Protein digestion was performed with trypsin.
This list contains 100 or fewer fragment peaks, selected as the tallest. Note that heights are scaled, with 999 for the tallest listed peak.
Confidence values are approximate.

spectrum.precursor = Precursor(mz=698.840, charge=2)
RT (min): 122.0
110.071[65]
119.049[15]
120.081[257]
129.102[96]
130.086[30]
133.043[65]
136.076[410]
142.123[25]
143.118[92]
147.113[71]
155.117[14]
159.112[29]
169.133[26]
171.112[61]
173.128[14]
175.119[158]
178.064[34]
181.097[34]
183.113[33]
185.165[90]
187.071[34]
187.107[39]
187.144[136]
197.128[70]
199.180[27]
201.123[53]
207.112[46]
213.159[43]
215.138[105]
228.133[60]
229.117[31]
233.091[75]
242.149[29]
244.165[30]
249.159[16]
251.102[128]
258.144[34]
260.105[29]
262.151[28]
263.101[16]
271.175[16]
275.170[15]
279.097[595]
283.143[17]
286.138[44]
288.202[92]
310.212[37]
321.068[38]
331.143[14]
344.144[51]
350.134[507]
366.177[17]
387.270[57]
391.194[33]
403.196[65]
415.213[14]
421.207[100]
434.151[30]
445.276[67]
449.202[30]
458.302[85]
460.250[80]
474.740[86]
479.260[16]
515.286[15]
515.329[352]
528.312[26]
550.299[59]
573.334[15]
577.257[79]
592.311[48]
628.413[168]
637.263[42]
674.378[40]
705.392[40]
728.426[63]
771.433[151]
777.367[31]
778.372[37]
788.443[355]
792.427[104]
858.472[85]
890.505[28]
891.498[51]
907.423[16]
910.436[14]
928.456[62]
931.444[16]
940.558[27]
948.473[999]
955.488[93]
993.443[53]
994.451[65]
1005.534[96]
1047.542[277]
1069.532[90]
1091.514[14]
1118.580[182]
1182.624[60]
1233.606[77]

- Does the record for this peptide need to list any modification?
  Yes. Reportable: carbamidomethylation on C5 and carbamidomethylation on C6.

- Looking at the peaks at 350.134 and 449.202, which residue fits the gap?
  The residue matching the gap of 99.068 is valine (V), residue mass 99.068.

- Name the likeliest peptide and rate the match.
  YDAVC(+57.02)C(+57.02)LGAVIR (99%)

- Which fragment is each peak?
  133.043 = imm. C(cam); 136.076 = imm. Y; 143.118 = int. AV-28; 171.112 = int. AV; 175.119 = y1; 185.165 = int. VI-28; 187.071 = int. DA; 213.159 = int. VI; 228.133 = int. GAV; 242.149 = int. LGA; 251.102 = a2; 260.105 = int. VC(+57.02); 271.175 = y2-17; 279.097 = b2; 286.138 = int. DAV; 288.202 = y2; 321.068 = int. C(+57.02)C(+57.02); 331.143 = int. AVC(+57.02); 350.134 = b3; 387.270 = y3; 421.207 = a4; 434.151 = int. C(+57.02)C(+57.02)L; 449.202 = b4; 474.740 = y8^2+; 515.329 = y5; 628.413 = y6; 788.443 = y7; 931.444 = y8-17; 948.473 = y8; 1047.542 = y9; 1118.580 = y10; 1233.606 = y11
Another precursor seems to contribute: HDLIAFNTSVSESLGEESR/3 at m/z 697.67, with 262.151 = y2; 366.177 = b3; 391.194 = y3; 479.260 = b4; 550.299 = b5; 577.257 = y5; 777.367 = y7; 993.443 = y9